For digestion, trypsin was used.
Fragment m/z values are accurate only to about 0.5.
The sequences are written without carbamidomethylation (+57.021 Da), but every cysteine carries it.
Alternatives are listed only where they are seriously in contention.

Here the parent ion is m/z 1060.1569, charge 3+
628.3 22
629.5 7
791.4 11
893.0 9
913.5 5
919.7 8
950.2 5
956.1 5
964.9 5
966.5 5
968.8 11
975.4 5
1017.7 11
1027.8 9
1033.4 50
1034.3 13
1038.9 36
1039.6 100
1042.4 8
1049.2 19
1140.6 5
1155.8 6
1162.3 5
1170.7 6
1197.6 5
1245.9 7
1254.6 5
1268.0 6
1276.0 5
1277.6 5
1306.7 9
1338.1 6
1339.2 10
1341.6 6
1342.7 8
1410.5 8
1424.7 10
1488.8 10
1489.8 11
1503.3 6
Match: CDIDIRKDLYANNVM[Oxidation]SGGTTM[Oxidation]YPGIADR
Reliability: 90%
Could also be: none in contention
Modified residues: oxidation on M15 and oxidation on M21
Error: -1.3 ppm
Explained intensity: 44%
Precursor neutral mass: 3177.449 Da
Ion assignments: 628.3 y6, 791.4 y7 +Y, 1039.6 y9 +TM[Oxidation], 1140.6 y10 +T, 1197.6 y11 +G, 1254.6 y12 +G, 1341.6 y13 +S, 1488.8 y14 +M[Oxidation], 1338.1 y24^2+, 968.8 y26^3+ +ID, 919.7 b15^2+, 1276.0 b22^2+, 629.5 y6 isotope, 1489.8 y14 isotope